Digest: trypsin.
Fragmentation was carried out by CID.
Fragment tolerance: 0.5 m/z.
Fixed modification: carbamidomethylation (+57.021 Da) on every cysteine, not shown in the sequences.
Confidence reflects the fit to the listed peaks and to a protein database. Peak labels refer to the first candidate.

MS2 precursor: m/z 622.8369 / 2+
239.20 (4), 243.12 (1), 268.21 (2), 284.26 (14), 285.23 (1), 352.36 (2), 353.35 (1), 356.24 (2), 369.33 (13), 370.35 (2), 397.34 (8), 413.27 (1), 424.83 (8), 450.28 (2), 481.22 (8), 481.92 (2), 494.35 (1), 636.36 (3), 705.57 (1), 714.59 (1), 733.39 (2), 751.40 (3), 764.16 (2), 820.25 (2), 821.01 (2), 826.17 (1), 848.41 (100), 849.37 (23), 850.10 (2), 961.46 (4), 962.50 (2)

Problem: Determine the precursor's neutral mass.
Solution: 1243.659 Da [(m/z − 1.00728) × 2].

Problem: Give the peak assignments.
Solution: 284.26 -> b3, 369.33 -> a4, 397.34 -> b4, 424.83 -> y7++, 450.28 -> y3, 481.22 -> y8++, 494.35 -> b5, 636.36 -> y5, 751.40 -> y6, 848.41 -> y7, 849.37 -> y7 isotope, 961.46 -> y8, 962.50 -> y8 isotope

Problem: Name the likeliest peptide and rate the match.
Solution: LGLLPDADFQR
Estimated probability: 0.99

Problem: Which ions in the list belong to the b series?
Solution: b3, b4 and b5.

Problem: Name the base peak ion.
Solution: The peak at m/z 848.41 is the ion y7, which here means the last 7 residues (PDADFQR), charge 1+.

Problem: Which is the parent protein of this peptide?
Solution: Phosphoribosylformylglycinamidine synthase (B9G79_04250, A0A1Z3N5T1, Bdellovibrio bacteriovorus), residues 105 to 115 (shared; other genes: 2).

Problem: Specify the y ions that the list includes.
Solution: y3, y5, y6, y7 and y8.